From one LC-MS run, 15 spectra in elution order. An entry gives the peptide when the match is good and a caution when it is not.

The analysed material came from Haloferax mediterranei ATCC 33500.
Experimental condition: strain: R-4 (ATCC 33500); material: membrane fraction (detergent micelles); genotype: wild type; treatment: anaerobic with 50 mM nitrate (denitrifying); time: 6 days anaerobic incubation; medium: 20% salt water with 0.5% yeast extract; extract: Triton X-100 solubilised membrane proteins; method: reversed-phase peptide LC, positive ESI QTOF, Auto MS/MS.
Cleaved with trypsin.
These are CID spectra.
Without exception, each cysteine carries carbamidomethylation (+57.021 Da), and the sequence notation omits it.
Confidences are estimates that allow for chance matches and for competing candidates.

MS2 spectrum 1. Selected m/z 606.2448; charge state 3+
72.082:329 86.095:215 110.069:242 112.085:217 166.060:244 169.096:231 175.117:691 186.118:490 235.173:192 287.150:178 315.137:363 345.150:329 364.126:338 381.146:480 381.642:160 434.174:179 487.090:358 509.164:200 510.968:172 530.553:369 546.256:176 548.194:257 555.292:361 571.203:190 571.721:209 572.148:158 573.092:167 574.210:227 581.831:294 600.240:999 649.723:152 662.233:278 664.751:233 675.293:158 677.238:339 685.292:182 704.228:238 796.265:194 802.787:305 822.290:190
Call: NVIHGSDHEDEGANER plus a calcium ion in place of two protons (+37.947 Da), site not determined (0.40)
Neutral mass: 1815.713 Da
Peak annotations: 600.240 (p-H2O+++); 175.117 (y1+); 381.146 (b7++); 677.238 (y12++); 72.082 (Imm-V); 110.069 (Imm-H); 664.751 (b12++); 112.085 (Imm-R-NH3); 86.095 (Imm-L/I); 571.721 (b10++); 546.256 (y5+); 675.293 (y6+)

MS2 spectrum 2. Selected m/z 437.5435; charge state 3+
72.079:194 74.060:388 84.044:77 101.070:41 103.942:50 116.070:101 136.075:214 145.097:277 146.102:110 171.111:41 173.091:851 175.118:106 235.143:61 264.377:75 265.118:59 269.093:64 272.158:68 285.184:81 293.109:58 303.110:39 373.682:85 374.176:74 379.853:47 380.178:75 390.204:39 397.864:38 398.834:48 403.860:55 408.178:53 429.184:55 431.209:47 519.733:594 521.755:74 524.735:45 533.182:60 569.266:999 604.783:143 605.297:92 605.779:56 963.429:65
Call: TAVYEANDRDR isolated at M+1 (0.99)
Neutral mass: 1309.609 Da (M+1 peak); Residues the ladder does not order: Y4-E5, A6-D10
Peak annotations: 569.266 (y9++); 173.091 (b2+); 519.733 (y8++); 74.060 (a1+); 145.097 (a2+); 136.075 (Imm-Y); 72.079 (Imm-V); 604.783 (y10++); 175.118 (y1+); 373.682 (y6++); 84.044 (Imm-E-H2O); 272.158 (b3+); 431.209 (p-H2O+++); 171.111 (int AV)

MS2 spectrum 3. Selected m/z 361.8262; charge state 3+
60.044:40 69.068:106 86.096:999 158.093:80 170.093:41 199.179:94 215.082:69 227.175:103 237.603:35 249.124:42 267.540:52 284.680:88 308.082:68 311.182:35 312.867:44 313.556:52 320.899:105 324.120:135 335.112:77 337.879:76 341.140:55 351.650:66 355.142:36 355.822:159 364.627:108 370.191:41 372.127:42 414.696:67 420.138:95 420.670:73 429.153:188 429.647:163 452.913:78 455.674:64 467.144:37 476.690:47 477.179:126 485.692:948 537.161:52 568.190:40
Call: no reliable match
Neutral mass: 1082.457 Da

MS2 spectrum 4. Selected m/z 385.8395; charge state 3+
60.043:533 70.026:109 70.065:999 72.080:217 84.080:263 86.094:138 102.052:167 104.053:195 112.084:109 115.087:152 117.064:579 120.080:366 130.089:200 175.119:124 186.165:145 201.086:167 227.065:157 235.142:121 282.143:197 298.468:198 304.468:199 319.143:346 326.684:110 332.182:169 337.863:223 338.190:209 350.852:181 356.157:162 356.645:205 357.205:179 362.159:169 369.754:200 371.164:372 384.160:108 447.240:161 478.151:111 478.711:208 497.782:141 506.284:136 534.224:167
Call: unidentified
Neutral mass: 1154.497 Da

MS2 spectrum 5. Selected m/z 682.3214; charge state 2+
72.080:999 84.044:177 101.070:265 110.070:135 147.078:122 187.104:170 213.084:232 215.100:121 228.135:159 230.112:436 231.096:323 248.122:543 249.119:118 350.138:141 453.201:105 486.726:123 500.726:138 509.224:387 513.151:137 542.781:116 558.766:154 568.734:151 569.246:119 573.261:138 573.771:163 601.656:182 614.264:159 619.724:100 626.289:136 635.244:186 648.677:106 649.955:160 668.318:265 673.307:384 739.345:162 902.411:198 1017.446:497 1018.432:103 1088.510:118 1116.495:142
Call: TCHGIVAYDVQT (0.99)
Error: +3.3 ppm; Neutral mass: 1362.628 Da; Residues the ladder does not order: T1-I5, Q11-T12
Peak annotations: 72.080 (Imm-V); 248.122 (y2+); 1017.446 (b9+); 230.112 (y2-H2O+); 509.224 (b9++); 673.307 (p-H2O++); 231.096 (y2-NH3+); 101.070 (Imm-Q); 668.318 (b6+); 902.411 (b8+); 84.044 (Imm-Q-NH3); 739.345 (b7+); 614.264 (b11-NH3++); 228.135 (int VQ); 558.766 (b10++); 1116.495 (b10+); 110.070 (Imm-H); 215.100 (int DV); 569.246 (b5+); 1088.510 (a10+); 542.781 (y10-H2O++)

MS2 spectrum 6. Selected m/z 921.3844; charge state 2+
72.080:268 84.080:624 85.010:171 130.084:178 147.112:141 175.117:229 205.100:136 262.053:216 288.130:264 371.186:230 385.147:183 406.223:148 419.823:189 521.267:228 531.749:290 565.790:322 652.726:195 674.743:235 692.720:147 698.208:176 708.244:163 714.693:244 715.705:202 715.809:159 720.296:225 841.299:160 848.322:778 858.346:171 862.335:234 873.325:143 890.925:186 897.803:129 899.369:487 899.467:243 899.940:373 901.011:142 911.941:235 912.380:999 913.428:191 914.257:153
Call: no reliable match
Neutral mass: 1840.754 Da

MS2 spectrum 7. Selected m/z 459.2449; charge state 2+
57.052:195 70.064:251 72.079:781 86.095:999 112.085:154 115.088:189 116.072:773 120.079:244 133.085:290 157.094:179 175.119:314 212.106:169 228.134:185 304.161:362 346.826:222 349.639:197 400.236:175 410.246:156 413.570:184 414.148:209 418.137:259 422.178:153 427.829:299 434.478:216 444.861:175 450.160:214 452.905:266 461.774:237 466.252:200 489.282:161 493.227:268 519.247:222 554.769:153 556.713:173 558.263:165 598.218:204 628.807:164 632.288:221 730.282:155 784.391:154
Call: not identified
Neutral mass: 916.475 Da

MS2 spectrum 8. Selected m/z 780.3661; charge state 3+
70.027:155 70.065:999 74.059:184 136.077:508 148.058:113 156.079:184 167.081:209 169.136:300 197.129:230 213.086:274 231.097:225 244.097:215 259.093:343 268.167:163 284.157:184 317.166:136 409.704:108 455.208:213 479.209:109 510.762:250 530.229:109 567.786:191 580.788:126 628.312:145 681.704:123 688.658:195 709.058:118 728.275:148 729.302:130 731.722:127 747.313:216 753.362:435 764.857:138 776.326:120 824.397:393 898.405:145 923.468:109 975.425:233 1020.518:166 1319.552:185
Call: EEYPDIEVTENPVAGGAGQNLH (0.90)
Error: +2.2 ppm; Neutral mass: 2338.076 Da; Residues the ladder does not order: Y3-I6, E7-V8, T9-E10, G15-L21
Peak annotations: 70.065 (Imm-P); 136.077 (Imm-Y); 753.362 (y8+); 824.397 (y9+); 259.093 (b2+); 213.086 (int PD); 510.762 (y11++); 975.425 (b8+); 197.129 (int PV); 231.097 (a2+); 747.313 (b6+); 455.208 (int PDIE); 567.786 (y12++); 1319.552 (b11+); 74.059 (Imm-T); 156.079 (y1+); 1020.518 (y11+); 268.167 (int PVA); 729.302 (b6-H2O+); 923.468 (y10+)

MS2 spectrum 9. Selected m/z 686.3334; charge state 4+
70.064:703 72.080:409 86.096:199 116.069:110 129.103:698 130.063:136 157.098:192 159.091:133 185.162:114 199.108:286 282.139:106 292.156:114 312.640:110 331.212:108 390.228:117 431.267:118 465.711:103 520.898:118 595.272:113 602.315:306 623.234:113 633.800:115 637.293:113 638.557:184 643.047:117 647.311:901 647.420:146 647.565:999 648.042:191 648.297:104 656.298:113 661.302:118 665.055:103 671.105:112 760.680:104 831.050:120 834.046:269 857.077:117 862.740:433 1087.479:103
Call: GVPTTLWTYYHAGILDNTDPDTAAK, carrying a sodium ion in place of a proton (+21.982 Da) at an undetermined site (0.40)
Neutral mass: 2741.304 Da
Peak annotations: 70.064 (Imm-P); 129.103 (a2+); 862.740 (y23+++); 72.080 (Imm-V); 602.315 (y6+); 86.096 (Imm-L/I); 157.098 (b2+); 159.091 (Imm-W); 390.228 (y4+); 648.297 (y12++); 1087.479 (y19++)

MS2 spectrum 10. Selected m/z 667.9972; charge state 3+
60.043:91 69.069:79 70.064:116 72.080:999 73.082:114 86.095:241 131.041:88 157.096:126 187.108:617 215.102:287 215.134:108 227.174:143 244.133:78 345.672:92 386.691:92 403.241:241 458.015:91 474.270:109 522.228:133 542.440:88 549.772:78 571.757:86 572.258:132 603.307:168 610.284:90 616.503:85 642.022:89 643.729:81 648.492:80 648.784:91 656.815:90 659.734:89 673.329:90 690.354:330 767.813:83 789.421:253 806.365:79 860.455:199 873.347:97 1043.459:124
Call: DVEDIDDAIGVAVSEAGK(+43.01)R (0.90)
Error: +2.3 ppm; Neutral mass: 2000.970 Da; Residues the ladder does not order: D1-V2, E3-I5, D6-A8, I9-G10, S14-E15, G17-R19
Peak annotations: 72.080 (Imm-V); 187.108 (a2+); 690.354 (y6+); 215.102 (b2+); 789.421 (y7+); 86.095 (Imm-L/I); 403.241 (y3+); 860.455 (y8+); 572.258 (b5+); 157.096 (int GV); 1043.459 (b10+); 73.082 (Imm-V iso1); 474.270 (y4+); 873.347 (b8+); 60.043 (Imm-S); 673.329 (y6-NH3+)

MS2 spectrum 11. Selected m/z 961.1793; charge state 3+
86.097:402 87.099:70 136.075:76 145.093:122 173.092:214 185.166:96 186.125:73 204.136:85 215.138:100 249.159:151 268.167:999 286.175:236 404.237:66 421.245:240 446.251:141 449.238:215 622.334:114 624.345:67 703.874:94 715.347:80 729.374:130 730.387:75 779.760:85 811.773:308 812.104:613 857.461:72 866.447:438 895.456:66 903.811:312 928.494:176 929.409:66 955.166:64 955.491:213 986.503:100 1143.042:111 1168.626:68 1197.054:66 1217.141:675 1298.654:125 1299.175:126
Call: ATLYPETIHIVTLADTGVEKPADLEGK (0.90)
Error: +1.4 ppm; Neutral mass: 2880.516 Da; Residues the ladder does not order: A1-T2, E6-H9, I10-D15, T16-V18, P21-E25, G26-K27
Peak annotations: 268.167 (b3-H2O+); 1217.141 (y23++); 86.097 (Imm-L/I); 903.811 (y25+++); 421.245 (a4+); 286.175 (b3+); 449.238 (b4+); 173.092 (b2+); 955.491 (p-NH3+++); 928.494 (y18++); 729.374 (y7+); 1298.654 (y24++); 622.334 (y12++); 215.138 (int TL); 986.503 (y9+); 204.136 (y2+); 136.075 (Imm-Y); 186.125 (y2-H2O+); 857.461 (y8+); 1168.626 (y22++); 955.166 (p-H2O+++)

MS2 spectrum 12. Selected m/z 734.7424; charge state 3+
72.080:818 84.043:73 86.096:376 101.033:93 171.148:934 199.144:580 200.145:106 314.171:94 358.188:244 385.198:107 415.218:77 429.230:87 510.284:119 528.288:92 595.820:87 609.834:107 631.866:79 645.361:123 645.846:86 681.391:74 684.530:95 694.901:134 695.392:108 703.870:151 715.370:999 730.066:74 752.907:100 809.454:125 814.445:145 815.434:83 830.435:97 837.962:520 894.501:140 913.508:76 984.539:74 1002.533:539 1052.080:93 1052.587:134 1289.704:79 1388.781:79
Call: no reliable match
Neutral mass: 2201.205 Da

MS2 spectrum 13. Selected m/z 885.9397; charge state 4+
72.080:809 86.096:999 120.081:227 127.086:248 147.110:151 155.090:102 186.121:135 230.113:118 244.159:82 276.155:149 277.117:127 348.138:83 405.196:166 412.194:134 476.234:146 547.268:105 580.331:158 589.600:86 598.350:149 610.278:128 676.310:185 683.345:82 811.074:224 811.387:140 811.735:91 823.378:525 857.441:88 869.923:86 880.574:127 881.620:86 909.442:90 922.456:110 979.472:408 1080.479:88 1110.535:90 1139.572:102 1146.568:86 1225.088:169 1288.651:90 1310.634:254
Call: GKEIAVSMYDK(+43.01)GADIVYHAAGATGLGVFEAAEEK (0.25)
Neutral mass: 3539.730 Da
Peak annotations: 86.096 (Imm-L/I); 72.080 (Imm-V); 823.378 (y7+); 979.472 (b9+); 120.081 (Imm-F); 676.310 (y6+); 1225.088 (b24++); 405.196 (y3+); 580.331 (b6-H2O+); 147.110 (y1+); 276.155 (y2+); 598.350 (b6+); 476.234 (y4+); 811.387 (b15++); 186.121 (b2+); 412.194 (y7++); 277.117 (int FE); 230.113 (int GAT); 922.456 (y8+); 547.268 (y5+); 1110.535 (b21++)

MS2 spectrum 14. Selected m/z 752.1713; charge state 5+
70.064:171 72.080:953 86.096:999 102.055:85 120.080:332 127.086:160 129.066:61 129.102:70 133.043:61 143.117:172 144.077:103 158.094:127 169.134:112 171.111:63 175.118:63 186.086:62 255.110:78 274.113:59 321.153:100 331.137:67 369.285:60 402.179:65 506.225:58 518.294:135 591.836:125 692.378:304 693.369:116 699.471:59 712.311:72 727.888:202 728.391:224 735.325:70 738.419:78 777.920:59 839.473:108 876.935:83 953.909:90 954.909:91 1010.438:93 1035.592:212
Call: no reliable match
Neutral mass: 3755.820 Da

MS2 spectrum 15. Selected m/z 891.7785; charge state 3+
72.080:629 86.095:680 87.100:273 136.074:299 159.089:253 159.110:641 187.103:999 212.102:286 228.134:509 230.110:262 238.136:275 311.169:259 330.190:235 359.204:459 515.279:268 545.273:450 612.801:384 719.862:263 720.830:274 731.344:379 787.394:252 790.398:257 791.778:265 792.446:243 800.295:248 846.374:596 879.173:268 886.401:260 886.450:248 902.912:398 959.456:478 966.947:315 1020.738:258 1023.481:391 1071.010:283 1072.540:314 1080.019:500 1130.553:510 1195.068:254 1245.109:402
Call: SVVQTLLEQGFDVYLIDWGEPSR, carrying a sodium ion in place of a proton (+21.982 Da) at an undetermined site (0.40)
Neutral mass: 2672.314 Da
Peak annotations: 86.095 (Imm-L/I); 159.110 (a2+); 72.080 (Imm-V); 846.374 (y7+); 1130.553 (y19++); 228.134 (int VQ); 1080.019 (y18++); 959.456 (y8+); 359.204 (y3+); 545.273 (y5+); 1023.481 (y17++); 731.344 (y6+); 966.947 (y16++); 1072.540 (y9+); 136.074 (Imm-Y); 1071.010 (y18-H2O++); 515.279 (b5+); 159.089 (Imm-W)